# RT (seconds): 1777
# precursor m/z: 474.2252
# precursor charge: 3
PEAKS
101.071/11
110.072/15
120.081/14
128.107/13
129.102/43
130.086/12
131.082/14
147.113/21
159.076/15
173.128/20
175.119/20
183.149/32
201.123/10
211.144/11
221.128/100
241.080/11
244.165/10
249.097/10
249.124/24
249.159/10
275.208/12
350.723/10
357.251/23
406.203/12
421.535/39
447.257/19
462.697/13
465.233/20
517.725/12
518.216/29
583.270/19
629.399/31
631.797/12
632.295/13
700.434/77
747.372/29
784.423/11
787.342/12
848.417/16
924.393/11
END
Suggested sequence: ASPIQHEHDSGSR
Confidence: near certain, 99%
Formula: C57H89N21O22
Precursor mass error: +3.3 ppm
Intensity explained: 30%
Cleavages seen: 6 of 12
Cleavage: one end was not made by the enzyme
Peak assignments:
imm Q 101.07
imm H 110.07
a2 131.08
b2 159.08
y1 175.12
y4 406.20
y11^3 421.54
y8^2 462.70
y9-H2O^2 517.73
y9-NH3^2 518.22
y10^2 583.27
y11^2 631.80
y11^2+i 632.30
y7 787.34
y8 924.39

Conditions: The protease used was trypsin. The data were collected using HCD fragmentation.